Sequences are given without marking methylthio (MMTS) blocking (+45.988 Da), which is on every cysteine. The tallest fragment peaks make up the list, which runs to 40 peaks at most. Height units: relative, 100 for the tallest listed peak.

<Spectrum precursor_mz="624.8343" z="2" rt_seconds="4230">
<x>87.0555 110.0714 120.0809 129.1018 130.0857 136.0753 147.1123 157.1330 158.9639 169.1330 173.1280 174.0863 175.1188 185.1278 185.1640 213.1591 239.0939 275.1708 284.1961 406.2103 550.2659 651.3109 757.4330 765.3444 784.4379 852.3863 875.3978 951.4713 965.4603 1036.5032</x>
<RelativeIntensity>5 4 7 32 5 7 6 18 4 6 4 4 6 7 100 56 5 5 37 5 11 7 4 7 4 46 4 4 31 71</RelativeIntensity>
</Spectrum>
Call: VIALSNTGSMGAK
Est. probability: 0.99
Elemental formula: C52H93N15O18S | Precursor error: -0.3 ppm | Share of listed intensity explained: 86% | Source protein: S-adenosylmethionine permease SAM3 (SAM3, Q08986) | Organism: Saccharomyces cerevisiae | Precursor neutral mass: 1247.654 Da | Specificity: one end was not made by the enzyme | Order not fixed by the main ion series: V1-I2, S5-N6, G8-S9, G11-A12
Peak assignments:
| m/z | ion |
|---|---|
| 147.1123 | y1 |
| 275.1708 | y3 |
| 406.2103 | y4 |
| 550.2659 | y6 |
| 651.3109 | y7 |
| 852.3863 | y9 |
| 965.4603 | y10 |
| 1036.5032 | y11 |
| 213.1591 | b2 |
| 284.1961 | b3 |
| 129.1018 | y1-H2O |
| 130.0857 | y1-NH3 |
| 185.1640 | a2 |
| 157.1330 | IA-CO internal |
| 185.1278 | IA internal |
| 87.0555 | imm. N |

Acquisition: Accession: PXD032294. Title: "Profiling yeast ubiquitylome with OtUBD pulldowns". The sample was prepared from Saccharomyces cerevisiae. Conditions of this sample: material: whole cell lysate, affinity pulldown eluate; medium: YPD; time: mid-exponential phase. Proteolytic enzyme: trypsin. Spectra were acquired on Q Exactive.